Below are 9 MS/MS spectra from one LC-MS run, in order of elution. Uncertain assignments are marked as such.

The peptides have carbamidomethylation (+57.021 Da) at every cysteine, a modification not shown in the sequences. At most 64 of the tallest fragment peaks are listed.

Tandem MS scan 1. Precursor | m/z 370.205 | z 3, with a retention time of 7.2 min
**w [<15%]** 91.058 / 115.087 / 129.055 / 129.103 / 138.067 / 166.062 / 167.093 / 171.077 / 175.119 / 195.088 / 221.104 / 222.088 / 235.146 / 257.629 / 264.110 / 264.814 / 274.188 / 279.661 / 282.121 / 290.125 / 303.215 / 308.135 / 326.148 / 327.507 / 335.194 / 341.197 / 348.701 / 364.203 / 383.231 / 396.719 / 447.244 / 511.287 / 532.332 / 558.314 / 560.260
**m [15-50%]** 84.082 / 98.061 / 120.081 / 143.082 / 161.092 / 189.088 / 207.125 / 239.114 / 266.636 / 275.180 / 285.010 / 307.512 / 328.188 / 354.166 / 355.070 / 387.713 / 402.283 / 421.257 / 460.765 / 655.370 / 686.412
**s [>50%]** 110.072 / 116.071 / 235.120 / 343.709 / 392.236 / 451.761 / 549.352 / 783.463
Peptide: unassigned

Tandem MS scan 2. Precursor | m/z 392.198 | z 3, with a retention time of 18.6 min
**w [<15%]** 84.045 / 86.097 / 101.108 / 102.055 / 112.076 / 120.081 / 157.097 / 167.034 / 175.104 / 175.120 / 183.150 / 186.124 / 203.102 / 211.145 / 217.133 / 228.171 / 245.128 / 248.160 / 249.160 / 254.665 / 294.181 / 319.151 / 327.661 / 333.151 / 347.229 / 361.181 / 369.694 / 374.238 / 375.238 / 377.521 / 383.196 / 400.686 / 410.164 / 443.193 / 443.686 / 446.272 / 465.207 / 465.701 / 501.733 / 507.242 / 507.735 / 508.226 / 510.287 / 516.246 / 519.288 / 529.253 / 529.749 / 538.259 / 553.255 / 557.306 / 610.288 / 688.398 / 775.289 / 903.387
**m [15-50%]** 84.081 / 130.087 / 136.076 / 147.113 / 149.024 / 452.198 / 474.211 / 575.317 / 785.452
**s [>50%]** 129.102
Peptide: VKVGNEYVTK + a calcium ion in place of two protons (+37.947 Da) (site open)
Confidence in the match: high, 90%
Next best: n/a
Peak labels:
K-NH3 immonium	84.081
K immonium	101.108
y(1)-H2O	129.102
y(1)-NH3	130.087
Y immonium	136.076
y(1)	147.113
b(2)-NH3	211.145
b(2)	228.171
y(2)	248.160
b(6) 2+	333.151
y(3)	347.229
y(8)-H2O 2+	465.207
y(8)-NH3 2+	465.701
y(8) 2+	474.211
y(4)	510.287
y(9)-H2O 2+	529.253
y(9)-NH3 2+	529.749
y(9) 2+	538.259

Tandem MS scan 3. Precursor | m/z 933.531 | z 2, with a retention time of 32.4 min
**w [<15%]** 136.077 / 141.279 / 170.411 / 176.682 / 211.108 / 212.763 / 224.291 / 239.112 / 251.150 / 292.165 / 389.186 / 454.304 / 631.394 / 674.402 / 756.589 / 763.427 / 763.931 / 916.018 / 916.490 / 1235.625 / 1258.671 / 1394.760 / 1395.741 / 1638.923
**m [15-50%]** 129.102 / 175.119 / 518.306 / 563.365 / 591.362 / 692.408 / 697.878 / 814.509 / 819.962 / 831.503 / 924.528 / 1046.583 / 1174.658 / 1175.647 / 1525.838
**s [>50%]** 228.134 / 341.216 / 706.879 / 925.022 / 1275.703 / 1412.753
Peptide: VQLLHTQNTS(fo)LINTKK
Confidence in the match: very low, 30%
Next best: VQLLHTQNTSLINT(fo)KK (very low, 5%)
Peak labels for the first candidate:
y(1)-H2O	129.102
b(2)-NH3	211.108
b(2)	228.134
internal-HT	239.112
internal-LH	251.150
b(3)	341.216
b(4)	454.304
a(5)	563.365
b(5)	591.362
b(6)-H2O	674.402
b(6)	692.408
y(12)-H2O 2+	697.878
y(12) 2+	706.879
y(13) 2+	763.427
y(13) 2+ iso1	763.931
y(14) 2+	819.962
y(7)	831.503
b(8)-H2O	916.490
p-H2O 2+	924.528
p-NH3 2+	925.022
y(9)	1046.583
y(10)	1174.658
y(11)-NH3	1258.671
y(11)	1275.703
y(12)-H2O	1394.760
y(12)-NH3	1395.741
y(12)	1412.753
y(13)	1525.838
y(14)	1638.923

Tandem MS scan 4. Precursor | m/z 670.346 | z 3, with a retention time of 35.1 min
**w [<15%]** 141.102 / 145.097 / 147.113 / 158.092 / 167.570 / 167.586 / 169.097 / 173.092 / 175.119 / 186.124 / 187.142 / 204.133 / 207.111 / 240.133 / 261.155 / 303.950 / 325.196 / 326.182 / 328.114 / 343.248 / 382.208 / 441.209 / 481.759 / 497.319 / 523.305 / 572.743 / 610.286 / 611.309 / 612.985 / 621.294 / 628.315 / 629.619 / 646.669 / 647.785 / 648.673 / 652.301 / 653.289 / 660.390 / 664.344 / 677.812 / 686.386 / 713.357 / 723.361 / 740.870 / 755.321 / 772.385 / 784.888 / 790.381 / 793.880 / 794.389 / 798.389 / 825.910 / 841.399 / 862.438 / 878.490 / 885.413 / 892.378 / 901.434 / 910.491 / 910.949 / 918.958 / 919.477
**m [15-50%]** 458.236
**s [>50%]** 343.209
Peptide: ATLKDDRGQDVSVLEVGGK and a sodium ion in place of a proton (+21.982 Da), position not fixed by the fragments
Confidence in the match: low, 40%
Next best: n/a
Peak labels:
a(2)	145.097
y(1)	147.113
b(2)	173.092
y(2)-H2O	186.124
y(2)	204.133
y(3)	261.155
y(17) 3+	612.985
y(18) 3+	646.669
p-H2O 3+	664.344
y(14) 2+	740.870
y(15) 2+	798.389
y(16) 2+	862.438
y(17) 2+	918.958

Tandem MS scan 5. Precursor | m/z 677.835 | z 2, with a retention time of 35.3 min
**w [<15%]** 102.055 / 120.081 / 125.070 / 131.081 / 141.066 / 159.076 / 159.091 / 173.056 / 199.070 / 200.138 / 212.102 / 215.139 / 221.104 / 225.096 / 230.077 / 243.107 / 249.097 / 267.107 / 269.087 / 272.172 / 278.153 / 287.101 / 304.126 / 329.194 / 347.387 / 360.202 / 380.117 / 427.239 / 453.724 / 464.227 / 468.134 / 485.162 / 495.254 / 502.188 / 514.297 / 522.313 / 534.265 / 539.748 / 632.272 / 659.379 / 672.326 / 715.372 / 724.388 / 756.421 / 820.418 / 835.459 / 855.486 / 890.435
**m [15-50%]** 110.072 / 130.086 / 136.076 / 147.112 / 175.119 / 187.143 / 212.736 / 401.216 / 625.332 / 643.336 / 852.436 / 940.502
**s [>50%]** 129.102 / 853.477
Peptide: GDNQSPIELH(ox)TK
Confidence in the match: moderate, 75%
Next best: n/a
Peak labels:
E immonium	102.055
H immonium	110.072
y(1)-H2O	129.102
y(1)-NH3	130.086
y(1)	147.112
b(2)	173.056
b(3)-H2O	269.087
b(3)	287.101
y(3)	401.216
y(7) 2+	427.239
b(5)-NH3	485.162
b(5)	502.188
y(4)	514.297
y(5)-H2O	625.332
y(5)	643.336
y(6)	756.421
y(7)-H2O	835.459
y(7)	853.477
y(8)	940.502

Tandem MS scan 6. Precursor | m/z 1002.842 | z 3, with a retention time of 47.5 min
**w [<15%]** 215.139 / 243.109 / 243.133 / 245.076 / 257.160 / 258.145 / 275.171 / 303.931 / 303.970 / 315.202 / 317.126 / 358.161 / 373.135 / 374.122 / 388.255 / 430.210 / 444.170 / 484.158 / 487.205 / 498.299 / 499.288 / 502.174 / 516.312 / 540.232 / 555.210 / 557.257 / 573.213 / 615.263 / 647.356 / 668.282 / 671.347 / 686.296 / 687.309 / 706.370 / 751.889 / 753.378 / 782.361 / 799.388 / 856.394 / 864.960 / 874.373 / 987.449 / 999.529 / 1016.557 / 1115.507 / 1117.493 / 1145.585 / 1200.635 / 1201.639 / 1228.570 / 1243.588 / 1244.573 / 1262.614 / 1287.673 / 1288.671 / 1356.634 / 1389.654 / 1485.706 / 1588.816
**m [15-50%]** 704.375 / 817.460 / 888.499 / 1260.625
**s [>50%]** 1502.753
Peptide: no reliable match

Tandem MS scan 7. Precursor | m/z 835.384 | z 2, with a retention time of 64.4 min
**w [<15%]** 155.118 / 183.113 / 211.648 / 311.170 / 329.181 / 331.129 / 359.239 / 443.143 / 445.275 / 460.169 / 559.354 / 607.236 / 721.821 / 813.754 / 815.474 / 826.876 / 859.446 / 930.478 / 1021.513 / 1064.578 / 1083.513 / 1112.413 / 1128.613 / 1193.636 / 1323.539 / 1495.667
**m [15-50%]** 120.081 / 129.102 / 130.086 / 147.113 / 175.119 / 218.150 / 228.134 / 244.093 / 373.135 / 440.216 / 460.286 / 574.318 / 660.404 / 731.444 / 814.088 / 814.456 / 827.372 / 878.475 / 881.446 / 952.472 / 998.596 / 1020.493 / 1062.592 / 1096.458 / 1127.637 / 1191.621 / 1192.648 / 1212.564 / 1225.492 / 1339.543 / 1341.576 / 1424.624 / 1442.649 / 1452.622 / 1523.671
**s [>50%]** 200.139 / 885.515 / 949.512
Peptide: NLTEEMAGLDENIAK and a sodium ion in place of a proton (+21.982 Da), position not fixed by the fragments
Confidence in the match: high, 90%
Next best: n/a
Peak labels:
y(1)-H2O	129.102
y(1)-NH3	130.086
y(1)	147.113
a(2)	200.139
y(2)	218.150
b(2)	228.134
internal-EN	244.093
b(3)-H2O	311.170
b(3)	329.181
b(4)-H2O	440.216
y(4)	445.275
y(5)	574.318
y(13) 2+	721.821
p-NH3 2+	826.876
p-NH3 2+ iso1	827.372
y(8)	859.446
y(9)	930.478
b(10)	1096.458
y(11)	1212.564
b(11)	1225.492
b(12)	1339.543
y(12)	1341.576
y(13)-H2O	1424.624
y(13)	1442.649
b(13)	1452.622
a(14)	1495.667
b(14)	1523.671

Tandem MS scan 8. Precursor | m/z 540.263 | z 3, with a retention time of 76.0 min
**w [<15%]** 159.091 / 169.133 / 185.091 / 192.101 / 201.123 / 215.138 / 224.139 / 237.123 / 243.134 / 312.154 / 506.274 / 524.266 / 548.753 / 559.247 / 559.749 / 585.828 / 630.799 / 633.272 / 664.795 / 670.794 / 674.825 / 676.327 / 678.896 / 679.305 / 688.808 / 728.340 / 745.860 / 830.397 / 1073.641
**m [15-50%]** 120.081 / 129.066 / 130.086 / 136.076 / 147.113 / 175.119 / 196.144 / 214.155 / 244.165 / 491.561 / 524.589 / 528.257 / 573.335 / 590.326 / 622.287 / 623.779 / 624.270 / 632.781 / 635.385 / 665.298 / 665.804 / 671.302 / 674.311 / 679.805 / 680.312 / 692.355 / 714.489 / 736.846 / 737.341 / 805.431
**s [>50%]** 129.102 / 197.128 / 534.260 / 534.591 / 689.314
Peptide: unknown

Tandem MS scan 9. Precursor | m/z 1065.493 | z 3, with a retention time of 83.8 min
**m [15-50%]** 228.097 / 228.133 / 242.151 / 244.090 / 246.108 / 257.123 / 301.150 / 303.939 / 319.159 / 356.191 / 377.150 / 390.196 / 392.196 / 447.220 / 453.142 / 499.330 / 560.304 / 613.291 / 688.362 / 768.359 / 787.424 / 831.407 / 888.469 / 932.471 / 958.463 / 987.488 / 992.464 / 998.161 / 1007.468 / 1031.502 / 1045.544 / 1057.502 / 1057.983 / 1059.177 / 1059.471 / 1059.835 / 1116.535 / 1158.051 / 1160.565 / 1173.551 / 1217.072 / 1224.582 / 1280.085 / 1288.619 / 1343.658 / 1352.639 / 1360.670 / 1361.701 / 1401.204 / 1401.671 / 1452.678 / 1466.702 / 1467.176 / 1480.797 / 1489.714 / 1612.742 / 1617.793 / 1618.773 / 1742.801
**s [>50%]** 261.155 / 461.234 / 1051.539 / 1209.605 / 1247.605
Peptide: STGMIEMVMDRFTIEN(deam)EGTYTVQIQDGK
Confidence in the match: very low, 35%
Next best: n/a
Peak labels:
b(3)-H2O	228.097
b(3)	246.108
y(3)-H2O	301.150
y(3)	319.159
b(4)	377.150
y(4)	447.220
y(5)	560.304
y(6)	688.362
y(7)	787.424
y(8)	888.469
y(9)	1051.539
p-H2O 3+	1059.471
p-NH3 3+	1059.835
y(20) 2+	1173.551
y(11)	1209.605
y(22)-NH3 2+	1280.085
y(22) 2+	1288.619
b(14)	1612.742

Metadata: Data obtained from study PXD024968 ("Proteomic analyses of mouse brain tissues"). This sample is of Mus musculus origin. The digest was prepared with trypsin. The fragmentation method was HCD, and the measurements were made on Q Exactive HF.